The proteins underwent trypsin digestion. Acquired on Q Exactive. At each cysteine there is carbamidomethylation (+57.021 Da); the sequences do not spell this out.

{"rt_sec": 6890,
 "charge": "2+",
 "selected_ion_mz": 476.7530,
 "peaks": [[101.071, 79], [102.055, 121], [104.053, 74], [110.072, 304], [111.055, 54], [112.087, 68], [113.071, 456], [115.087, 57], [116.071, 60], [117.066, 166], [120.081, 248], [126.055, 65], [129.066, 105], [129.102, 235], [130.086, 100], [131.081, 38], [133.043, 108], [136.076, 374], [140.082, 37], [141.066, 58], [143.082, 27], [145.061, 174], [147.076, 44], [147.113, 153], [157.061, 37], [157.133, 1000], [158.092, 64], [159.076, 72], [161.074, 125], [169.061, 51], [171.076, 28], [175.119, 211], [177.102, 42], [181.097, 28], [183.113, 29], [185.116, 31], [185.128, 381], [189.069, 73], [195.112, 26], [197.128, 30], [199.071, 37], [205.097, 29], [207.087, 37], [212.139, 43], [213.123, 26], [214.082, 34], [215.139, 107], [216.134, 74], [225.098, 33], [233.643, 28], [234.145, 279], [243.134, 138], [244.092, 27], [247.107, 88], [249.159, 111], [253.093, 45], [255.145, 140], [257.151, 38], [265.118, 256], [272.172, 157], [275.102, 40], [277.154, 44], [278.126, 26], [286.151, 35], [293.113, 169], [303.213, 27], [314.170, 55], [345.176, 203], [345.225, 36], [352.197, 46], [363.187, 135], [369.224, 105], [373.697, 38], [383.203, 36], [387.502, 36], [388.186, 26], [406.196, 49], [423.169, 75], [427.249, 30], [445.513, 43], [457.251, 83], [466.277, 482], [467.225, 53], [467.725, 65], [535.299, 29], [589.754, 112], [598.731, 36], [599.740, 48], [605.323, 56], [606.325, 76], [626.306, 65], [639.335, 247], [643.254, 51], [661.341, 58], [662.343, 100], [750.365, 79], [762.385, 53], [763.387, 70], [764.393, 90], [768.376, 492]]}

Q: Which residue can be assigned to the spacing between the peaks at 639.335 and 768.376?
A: Gap 129.041: glutamate (E), residue mass 129.043.

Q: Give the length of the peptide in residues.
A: A total of 8 residues.

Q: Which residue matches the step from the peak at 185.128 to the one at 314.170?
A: Peak-to-peak difference 129.042; matches glutamate (E), residue mass 129.043.

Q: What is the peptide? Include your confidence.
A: ALEYIESK
Confidence in the match: near certain

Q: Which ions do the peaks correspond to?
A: {"imm. E": 102.06, "y1-H2O": 129.10, "y1-NH3": 130.09, "imm. Y": 136.08, "y1": 147.11, "a2": 157.13, "b2": 185.13, "y2-H2O": 216.13, "y2": 234.15, "b3": 314.17, "y3-H2O": 345.18, "y3": 363.19, "internal LEY-H2O": 388.19, "internal LEY": 406.20, "y5": 639.34, "y6-H2O": 750.37, "y6": 768.38}